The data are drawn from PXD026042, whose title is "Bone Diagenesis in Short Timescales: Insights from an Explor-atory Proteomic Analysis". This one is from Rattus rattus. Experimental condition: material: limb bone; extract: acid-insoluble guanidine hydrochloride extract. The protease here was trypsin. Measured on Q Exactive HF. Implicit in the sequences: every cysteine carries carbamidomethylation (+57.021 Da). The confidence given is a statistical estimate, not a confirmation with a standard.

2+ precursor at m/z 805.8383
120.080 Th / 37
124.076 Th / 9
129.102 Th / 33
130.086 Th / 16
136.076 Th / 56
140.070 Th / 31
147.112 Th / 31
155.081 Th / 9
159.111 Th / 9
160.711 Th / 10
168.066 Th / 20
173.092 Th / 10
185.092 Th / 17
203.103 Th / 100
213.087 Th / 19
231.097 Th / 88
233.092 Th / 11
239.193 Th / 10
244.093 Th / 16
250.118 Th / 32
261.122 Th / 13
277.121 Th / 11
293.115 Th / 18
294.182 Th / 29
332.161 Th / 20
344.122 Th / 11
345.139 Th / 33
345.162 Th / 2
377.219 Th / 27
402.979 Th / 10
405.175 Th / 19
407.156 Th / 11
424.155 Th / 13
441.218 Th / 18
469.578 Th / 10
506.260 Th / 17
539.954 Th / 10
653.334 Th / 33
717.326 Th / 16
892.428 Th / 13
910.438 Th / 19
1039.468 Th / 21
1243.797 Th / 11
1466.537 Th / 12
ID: TENYEEQFEM(ox)FK
ID confidence: 0.99
Modifications: oxidation on M10 | Precursor mass error: +0.9 ppm | Intensity explained: 64% | Cleavages seen: 6 of 11 | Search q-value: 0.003 | Source protein: Complement component C9 (C9, Q62930) | Position in protein: 212-223 | Neutral mass: 1609.662 Da
Identified fragments: immonium F at 120.080, y1-H2O at 129.102, y1-NH3 at 130.086, immonium Y at 136.076, y1 at 147.112, a2 at 203.103, b2-H2O at 213.087, b2 at 231.097, EN internal at 244.093, YE internal at 293.115, y2 at 294.182, b3 at 345.139, y3-CH4SO at 377.219, EQF internal at 405.175, ENY internal at 407.156, FEM(ox) internal at 424.155, y3 at 441.218, y4-CH4SO at 506.260, y5 at 717.326, y8-CH4SO at 1039.468